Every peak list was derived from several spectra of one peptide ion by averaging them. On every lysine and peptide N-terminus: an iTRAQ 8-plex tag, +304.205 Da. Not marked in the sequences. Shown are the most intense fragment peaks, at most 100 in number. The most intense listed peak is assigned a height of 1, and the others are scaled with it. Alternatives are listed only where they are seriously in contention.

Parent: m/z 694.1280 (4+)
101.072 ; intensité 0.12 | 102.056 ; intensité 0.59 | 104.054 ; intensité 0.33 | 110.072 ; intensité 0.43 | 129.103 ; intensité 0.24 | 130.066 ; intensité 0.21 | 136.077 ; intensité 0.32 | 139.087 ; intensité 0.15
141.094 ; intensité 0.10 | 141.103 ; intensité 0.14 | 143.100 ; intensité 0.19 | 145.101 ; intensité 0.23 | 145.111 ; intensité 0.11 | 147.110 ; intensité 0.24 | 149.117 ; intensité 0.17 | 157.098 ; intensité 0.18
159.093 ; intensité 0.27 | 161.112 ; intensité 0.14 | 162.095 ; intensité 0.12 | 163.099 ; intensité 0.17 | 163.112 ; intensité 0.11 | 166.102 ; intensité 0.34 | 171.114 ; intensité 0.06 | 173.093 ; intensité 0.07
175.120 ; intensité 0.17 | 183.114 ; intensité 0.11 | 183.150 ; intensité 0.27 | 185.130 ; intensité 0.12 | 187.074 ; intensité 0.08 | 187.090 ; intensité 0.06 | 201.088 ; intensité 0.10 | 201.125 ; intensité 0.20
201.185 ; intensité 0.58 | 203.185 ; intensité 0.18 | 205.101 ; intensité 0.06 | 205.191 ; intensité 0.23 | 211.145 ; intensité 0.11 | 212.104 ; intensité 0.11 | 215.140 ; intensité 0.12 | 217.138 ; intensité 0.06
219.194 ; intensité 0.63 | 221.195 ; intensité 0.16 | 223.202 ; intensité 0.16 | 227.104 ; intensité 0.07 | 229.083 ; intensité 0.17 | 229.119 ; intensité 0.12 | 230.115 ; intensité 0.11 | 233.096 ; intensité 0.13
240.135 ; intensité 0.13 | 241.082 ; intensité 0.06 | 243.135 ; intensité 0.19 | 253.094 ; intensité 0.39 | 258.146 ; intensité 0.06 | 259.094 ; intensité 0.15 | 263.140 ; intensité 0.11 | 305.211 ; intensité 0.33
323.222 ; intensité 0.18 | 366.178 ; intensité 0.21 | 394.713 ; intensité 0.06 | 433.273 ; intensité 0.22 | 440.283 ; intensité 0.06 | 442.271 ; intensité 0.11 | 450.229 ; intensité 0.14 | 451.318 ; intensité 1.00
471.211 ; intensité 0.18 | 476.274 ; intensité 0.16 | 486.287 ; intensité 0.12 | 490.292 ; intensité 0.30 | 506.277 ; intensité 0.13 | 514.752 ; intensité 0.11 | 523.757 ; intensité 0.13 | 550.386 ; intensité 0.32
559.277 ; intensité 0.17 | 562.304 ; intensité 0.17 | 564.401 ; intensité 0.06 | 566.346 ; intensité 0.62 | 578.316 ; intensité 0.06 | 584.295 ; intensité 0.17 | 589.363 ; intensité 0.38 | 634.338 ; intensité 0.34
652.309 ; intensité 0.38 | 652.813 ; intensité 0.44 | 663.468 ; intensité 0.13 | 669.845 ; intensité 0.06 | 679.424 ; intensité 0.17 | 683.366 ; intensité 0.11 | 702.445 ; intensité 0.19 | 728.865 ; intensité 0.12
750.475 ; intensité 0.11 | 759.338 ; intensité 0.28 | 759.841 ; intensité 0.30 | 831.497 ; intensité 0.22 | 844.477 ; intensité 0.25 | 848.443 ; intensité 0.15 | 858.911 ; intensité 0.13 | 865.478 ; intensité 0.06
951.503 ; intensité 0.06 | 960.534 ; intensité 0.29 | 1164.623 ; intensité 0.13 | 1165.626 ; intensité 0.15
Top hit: QGVLEEFGVTMIGATADAIDK
Confidence: secure
Elemental formula: C108[13C]14H201N29[15N]2O39S
Cleavages seen: 12 of 20
From protein: Carbamoyl phosphate synthase large chain (carB, P00968)
Location: 105-125
Order not fixed by the main ion series: F7-G8, V9-I12, G13-D17
Peaks accounted for: Imm-Q (101.072) | Imm-E (102.056) | Imm-M (104.054) | internal GAT-H2O (212.104) | internal GAT (230.115) | internal GVT-H2O (240.135) | internal GVT (258.146) | intact tag (305.211) | b1 (433.273) | y1 (451.318) | b2 (490.292) | y2 (566.346) | b3 (589.363) | y3 (679.424) | b4 (702.445) | y4 (750.475) | b5 (831.497) | b6 (960.534) | b8 (1164.623) | y9 (1165.626)

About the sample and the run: Sample species: Escherichia coli. How were the ions fragmented? By HCD.